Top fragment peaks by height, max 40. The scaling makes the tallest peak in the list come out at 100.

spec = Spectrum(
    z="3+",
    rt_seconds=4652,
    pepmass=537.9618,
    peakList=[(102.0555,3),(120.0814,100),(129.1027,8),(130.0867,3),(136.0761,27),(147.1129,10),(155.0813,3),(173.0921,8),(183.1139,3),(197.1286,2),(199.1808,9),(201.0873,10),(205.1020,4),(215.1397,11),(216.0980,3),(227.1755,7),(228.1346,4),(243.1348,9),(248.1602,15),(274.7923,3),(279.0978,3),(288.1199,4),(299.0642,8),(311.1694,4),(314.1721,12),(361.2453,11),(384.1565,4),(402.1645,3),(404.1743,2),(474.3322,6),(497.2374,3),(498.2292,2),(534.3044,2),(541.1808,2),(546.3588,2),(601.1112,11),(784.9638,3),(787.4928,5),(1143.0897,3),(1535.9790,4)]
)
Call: INTADYFAELLLTK (very likely, 90%)
Mods: none
Chemical formula: C75H118N16O23
Mass error: +5.0 ppm
Share of listed intensity explained: 84%
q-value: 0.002
Observed mass: 1610.864 Da
Peak annotations: Imm-E at 102.0555, Imm-F at 120.0814, y1-H2O+ at 129.1027, y1-NH3+ at 130.0867, Imm-Y at 136.0761, y1+ at 147.1129, int. TA-H2O at 155.0813, int. TA at 173.0921, int. LT-H2O at 197.1286, int. LL-CO at 199.1808, int. AE at 201.0873, int. LT at 215.1397, int. NT at 216.0980, int. LL at 227.1755, b2+ at 228.1346, int. EL at 243.1348, y2+ at 248.1602, int. DY at 279.0978, int. TAD at 288.1199, b3-H2O+ at 311.1694, int. AEL at 314.1721, y3+ at 361.2453, int. NTAD at 402.1645, y4+ at 474.3322, b5-H2O+ at 497.2374, y7+ at 787.4928

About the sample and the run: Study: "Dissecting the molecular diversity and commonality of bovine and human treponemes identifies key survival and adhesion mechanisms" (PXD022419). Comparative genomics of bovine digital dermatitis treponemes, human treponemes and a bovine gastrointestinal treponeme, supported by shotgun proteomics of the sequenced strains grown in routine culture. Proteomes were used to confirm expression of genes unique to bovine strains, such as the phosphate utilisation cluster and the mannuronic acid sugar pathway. Sample conditions: material: cell pellet. The enzyme used for digestion was trypsin. MS instrument: Q Exactive.